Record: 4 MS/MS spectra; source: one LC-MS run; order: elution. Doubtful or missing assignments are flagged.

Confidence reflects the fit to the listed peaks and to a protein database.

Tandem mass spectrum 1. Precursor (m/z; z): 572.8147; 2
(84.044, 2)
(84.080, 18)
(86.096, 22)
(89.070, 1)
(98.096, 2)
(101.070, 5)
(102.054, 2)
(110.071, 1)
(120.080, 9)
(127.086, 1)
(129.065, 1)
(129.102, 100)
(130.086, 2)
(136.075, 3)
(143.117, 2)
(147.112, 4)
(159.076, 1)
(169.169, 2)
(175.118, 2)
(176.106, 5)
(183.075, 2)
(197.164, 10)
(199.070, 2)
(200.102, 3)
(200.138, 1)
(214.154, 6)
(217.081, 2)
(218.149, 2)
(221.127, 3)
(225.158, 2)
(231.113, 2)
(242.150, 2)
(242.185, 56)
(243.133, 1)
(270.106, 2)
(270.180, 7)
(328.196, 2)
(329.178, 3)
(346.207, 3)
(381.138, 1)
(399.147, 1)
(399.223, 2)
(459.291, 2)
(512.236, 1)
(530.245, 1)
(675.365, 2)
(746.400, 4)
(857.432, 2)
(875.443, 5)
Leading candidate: [+57.0215]-VIEASEIQAK (75%)
Explained peaks:
m/z 129.102: a1
m/z 242.185: a2
m/z 86.096: imm(L/I)
m/z 84.080: imm(K-NH3)
m/z 270.180: b2
m/z 214.154: internal IQ-CO
m/z 101.070: imm(Q)
m/z 875.443: y8
m/z 746.400: y7
m/z 147.112: y1
m/z 329.178: y3-NH3
m/z 200.102: internal QA
m/z 346.207: y3
m/z 130.086: y1-NH3
m/z 399.223: b3
m/z 459.291: y4
m/z 328.196: y3-H2O
m/z 218.149: y2
m/z 84.044: imm(E-H2O)
m/z 217.081: internal SE
m/z 857.432: y8-H2O
m/z 199.070: internal SE-H2O
m/z 675.365: y6
m/z 242.150: internal IQ
m/z 102.054: imm(E)
m/z 243.133: internal IE
m/z 159.076: internal AS
m/z 200.138: y2-H2O

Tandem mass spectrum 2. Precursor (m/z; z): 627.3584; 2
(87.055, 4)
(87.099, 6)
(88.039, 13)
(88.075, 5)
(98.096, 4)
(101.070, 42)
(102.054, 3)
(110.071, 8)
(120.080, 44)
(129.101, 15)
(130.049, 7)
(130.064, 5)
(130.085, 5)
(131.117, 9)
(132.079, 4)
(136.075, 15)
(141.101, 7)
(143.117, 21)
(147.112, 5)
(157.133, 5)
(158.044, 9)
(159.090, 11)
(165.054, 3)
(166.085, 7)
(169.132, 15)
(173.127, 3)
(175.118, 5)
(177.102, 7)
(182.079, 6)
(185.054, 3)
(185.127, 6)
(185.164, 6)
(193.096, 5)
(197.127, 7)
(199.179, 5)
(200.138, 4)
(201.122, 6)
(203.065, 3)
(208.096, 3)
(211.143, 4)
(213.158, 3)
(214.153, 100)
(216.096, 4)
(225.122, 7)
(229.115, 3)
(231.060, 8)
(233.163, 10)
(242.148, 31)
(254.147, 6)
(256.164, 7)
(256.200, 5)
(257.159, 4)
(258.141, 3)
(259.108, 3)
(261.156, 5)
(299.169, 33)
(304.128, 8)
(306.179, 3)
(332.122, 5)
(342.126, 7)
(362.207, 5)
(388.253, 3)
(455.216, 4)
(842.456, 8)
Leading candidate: [+57.0215]-AIGLPEDLIQK (50%)
Explained peaks:
m/z 214.153: a2
m/z 101.070: a1
m/z 299.169: b3
m/z 242.148: b2
m/z 129.101: y1-H2O
m/z 88.039: imm(D)
m/z 842.456: y7
m/z 342.126: internal PED
m/z 130.085: y1-NH3
m/z 147.112: y1
m/z 257.159: y2-H2O
m/z 258.141: y2-NH3
m/z 102.054: imm(E)
m/z 388.253: y3

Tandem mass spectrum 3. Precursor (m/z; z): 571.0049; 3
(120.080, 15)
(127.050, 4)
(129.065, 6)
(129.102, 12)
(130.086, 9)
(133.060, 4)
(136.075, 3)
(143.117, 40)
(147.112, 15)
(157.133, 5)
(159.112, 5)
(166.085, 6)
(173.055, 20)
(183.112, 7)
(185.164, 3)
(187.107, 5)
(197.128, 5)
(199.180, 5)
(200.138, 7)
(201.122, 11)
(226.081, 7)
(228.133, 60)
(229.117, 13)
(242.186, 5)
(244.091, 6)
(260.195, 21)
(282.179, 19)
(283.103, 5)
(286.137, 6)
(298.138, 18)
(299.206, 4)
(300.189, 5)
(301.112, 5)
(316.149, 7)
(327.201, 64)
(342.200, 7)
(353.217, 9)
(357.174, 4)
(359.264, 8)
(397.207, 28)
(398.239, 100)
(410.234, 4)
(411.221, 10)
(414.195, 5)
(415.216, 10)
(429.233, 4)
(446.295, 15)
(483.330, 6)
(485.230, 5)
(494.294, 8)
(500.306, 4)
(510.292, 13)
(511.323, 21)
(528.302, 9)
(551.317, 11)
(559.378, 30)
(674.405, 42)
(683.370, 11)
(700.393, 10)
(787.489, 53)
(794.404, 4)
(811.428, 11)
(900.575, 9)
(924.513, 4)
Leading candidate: [+57.0215]-IGVAIGDQILDLSVIK (75%)
Explained peaks:
m/z 398.239: b4
m/z 327.201: b3
m/z 228.133: b2
m/z 787.489: y7
m/z 674.405: y6
m/z 143.117: a1
m/z 559.378: y5
m/z 260.195: y2
m/z 511.323: b5
m/z 173.055: internal GD
m/z 282.179: internal LSV-H2O
m/z 298.138: internal DLS-H2O
m/z 446.295: y4
m/z 147.112: y1
m/z 229.117: internal LD
m/z 129.102: y1-H2O
m/z 811.428: b8
m/z 683.370: b7
m/z 201.122: internal LS
m/z 415.216: internal DLSV
m/z 130.086: y1-NH3
m/z 900.575: y8
m/z 359.264: y3
m/z 183.112: internal LS-H2O
m/z 316.149: internal DLS
m/z 342.200: internal ILD
m/z 200.138: a2
m/z 483.330: a5
m/z 244.091: internal DQ
m/z 286.137: internal IGD
m/z 242.186: y2-H2O
m/z 414.195: internal IGDQ
m/z 301.112: internal GDQ
m/z 187.107: internal SV
m/z 159.112: internal SV-CO
m/z 300.189: internal LSV
m/z 299.206: a3
m/z 429.233: internal LDLS
m/z 794.404: b8-NH3
m/z 357.174: internal DQI
m/z 924.513: b9

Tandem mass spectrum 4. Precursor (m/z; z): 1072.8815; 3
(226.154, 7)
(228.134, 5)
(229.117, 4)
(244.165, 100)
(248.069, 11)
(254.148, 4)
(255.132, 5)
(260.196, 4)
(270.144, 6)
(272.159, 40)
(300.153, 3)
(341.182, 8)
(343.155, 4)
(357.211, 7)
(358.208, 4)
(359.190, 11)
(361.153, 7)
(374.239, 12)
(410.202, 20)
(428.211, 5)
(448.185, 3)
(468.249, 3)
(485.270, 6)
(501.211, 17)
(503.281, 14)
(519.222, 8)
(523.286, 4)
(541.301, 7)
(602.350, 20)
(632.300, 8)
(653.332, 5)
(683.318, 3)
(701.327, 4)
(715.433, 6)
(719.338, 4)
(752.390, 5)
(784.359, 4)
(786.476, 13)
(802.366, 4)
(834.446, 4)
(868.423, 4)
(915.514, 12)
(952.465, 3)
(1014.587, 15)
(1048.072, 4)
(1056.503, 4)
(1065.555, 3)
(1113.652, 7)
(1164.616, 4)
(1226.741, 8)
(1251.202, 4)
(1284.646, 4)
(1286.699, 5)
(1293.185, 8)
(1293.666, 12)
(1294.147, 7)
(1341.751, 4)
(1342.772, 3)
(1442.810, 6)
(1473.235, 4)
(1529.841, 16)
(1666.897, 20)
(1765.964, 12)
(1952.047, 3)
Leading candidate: [+57.0215]-TLSC[+57.0215]LSTSTDAASVVHSTDLVVEAIVENLK (70%)
Explained peaks:
m/z 244.165: a2
m/z 272.159: b2
m/z 1666.897: y15
m/z 602.350: y5
m/z 501.211: b4-H2O
m/z 1529.841: y14
m/z 1014.587: y9
m/z 503.281: y4
m/z 786.476: y7
m/z 374.239: y3
m/z 915.514: y8
m/z 1765.964: y16
m/z 248.069: internal SC[+57.0215]
m/z 359.190: b3
m/z 1226.741: y11
m/z 519.222: b4
m/z 341.182: b3-H2O
m/z 1293.185: y25 2+
m/z 632.300: b5
m/z 361.153: internal LSC[+57.0215]
m/z 357.211: y3-NH3
m/z 1113.652: y10
m/z 715.433: y6
m/z 485.270: y4-H2O
m/z 1442.810: y13
m/z 228.134: internal NL
m/z 1473.235: y28 2+
m/z 260.196: y2
m/z 1284.646: y25-NH3 2+
m/z 254.148: b2-H2O
m/z 701.327: b6-H2O
m/z 229.117: internal DL
m/z 802.366: b7-H2O
m/z 1341.751: y12
m/z 719.338: b6
m/z 448.185: internal SC[+57.0215]LS
m/z 300.153: internal VEA
m/z 1952.047: y18

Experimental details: The digesting enzyme was trypsin. Ion dissociation was performed by HCD.